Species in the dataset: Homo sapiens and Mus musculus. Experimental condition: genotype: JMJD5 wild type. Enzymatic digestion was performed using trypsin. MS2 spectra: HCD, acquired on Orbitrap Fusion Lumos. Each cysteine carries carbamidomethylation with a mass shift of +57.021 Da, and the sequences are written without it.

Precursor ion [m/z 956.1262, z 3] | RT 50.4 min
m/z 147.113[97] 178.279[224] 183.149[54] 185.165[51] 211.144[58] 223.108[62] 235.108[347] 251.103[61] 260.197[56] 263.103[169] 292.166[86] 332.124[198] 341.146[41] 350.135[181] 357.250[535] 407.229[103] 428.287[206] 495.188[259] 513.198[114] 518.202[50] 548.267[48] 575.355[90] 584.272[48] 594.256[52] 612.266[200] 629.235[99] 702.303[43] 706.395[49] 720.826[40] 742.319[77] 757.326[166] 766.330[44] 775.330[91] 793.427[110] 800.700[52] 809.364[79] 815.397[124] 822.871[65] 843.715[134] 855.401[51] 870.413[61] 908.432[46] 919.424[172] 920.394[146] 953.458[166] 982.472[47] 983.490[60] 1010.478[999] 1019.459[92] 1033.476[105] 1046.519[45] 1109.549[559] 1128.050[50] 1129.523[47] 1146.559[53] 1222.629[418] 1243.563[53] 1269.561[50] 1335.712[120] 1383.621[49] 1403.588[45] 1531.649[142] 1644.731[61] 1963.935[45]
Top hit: DFSYVYKPENCQILVGCSMFAPLK
Confidence in the match: 99%
PTMs: only the fixed ones
Precursor mass error: +1.0 ppm
Intensity explained: 79%
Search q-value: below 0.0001
Protein's organism: Homo sapiens
Order not shown by the fragments: D1-F2, P8-E9
Peak annotations:
147.113,y1
183.149,internal-PL-CO
211.144,internal-PL
223.108,internal-SY-CO
235.108,a2
251.103,internal-SY
260.197,y2
263.103,b2
292.166,internal-YK
332.124,b3-H2O
341.146,internal-PEN
350.135,b3
357.250,y3
428.287,y4
495.188,b4-H2O
513.198,b4
575.355,y5
584.272,a5
594.256,b5-H2O
612.266,b5
629.235,internal-PENCQ
702.303,b11++
706.395,y6
742.319,internal-PENCQI
757.326,b6-H2O
766.330,b12++
775.330,b6
793.427,y7
822.871,b13++
870.413,b14-H2O++
953.458,y8
982.472,y17++
1010.478,y9
1046.519,y18++
1109.549,y10
1128.050,y19++
1129.523,b9
1222.629,y11
1243.563,b10
1335.712,y12
1403.588,b11
1531.649,b12
1644.731,b13
1963.935,y17